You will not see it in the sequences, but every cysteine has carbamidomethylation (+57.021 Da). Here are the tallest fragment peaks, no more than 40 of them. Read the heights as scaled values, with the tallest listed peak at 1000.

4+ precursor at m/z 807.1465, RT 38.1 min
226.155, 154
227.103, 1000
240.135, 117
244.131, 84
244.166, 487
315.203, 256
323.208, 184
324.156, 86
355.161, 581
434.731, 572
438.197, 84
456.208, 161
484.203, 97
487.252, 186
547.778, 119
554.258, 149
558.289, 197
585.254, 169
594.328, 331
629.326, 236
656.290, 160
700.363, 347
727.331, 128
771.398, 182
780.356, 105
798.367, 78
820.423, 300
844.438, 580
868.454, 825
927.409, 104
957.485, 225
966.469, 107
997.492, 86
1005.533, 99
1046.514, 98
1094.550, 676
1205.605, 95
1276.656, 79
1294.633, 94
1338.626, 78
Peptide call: AEPEQTEAAAEGKPEPPKAAEPEPAAAAGDAPK
Confidence: 90%
Next best: none close
Mods: none; Monoisotopic mass: 3224.5473 Da; Error: +3.0 ppm; Share of listed intensity explained: 87%; Backbone bonds with an ion: 15 of 32; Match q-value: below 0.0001; Protein: Brain abundant membrane attached signal protein 1 (BASP1, A0ABI7YMM6); Residues: 109-141; Protein's organism: Felis catus
Fragment ions: 227.103 is int. EP, 868.454 is y10, 1094.550 is y12, 355.161 is int. PEQ, 844.438 is y18^2, 434.731 is y10^2, 244.166 is y2, 700.363 is y8, 594.328 is int. PPKAAE, 315.203 is y3, 629.326 is y7, 957.485 is y20^2, 558.289 is y6, 487.252 is y5, 323.208 is int. PPK, 771.398 is y9, 585.254 is int. PEQTE, 456.208 is int. PEQT, 656.290 is b6, 226.155 is y2-H2O, 547.778 is y12^2, 240.135 is int. PAA, 966.469 is b19^2, 927.409 is b9, 484.203 is int. EPEQ, 1294.633 is y14, 324.156 is int. PEP, 997.492 is y11, 244.131 is y5^2

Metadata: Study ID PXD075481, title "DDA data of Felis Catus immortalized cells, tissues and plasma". The analysed material came from Felis catus. Digestion of the proteins employed trypsin. Fragment spectra were generated by HCD and measured on Q Exactive HF.